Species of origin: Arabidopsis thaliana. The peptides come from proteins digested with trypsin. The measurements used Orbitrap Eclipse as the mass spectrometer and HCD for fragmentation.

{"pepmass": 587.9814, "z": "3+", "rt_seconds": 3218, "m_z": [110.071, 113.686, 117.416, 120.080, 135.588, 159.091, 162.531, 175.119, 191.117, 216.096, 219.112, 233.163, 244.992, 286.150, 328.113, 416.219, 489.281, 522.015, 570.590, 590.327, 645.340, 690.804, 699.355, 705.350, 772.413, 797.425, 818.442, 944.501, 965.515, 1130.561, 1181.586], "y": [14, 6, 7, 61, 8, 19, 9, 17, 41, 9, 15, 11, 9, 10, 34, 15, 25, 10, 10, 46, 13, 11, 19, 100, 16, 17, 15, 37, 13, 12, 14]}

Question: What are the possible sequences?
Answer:
1. AFLLHSQFIDTSVQR	very high, 99%

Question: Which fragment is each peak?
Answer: 110.071: imm H | 120.080: imm F | 175.119: y1 | 191.117: a2 | 216.096: int. SQ | 219.112: b2 | 286.150: y2-NH3 | 489.281: y4 | 590.327: y5 | 705.350: y6 | 772.413: y13^2 | 797.425: b7 | 818.442: y7 | 944.501: b8 | 965.515: y8

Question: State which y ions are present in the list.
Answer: y1, y4, y5, y6, y7, y8 and y13.

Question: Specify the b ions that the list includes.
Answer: b2, b7 and b8.

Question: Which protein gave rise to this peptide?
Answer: Protein REDUCED CHLOROPLAST COVERAGE 3 (REC3, F4HZK4), residues 335 to 349; the same sequence is also encoded elsewhere (other genes: 3).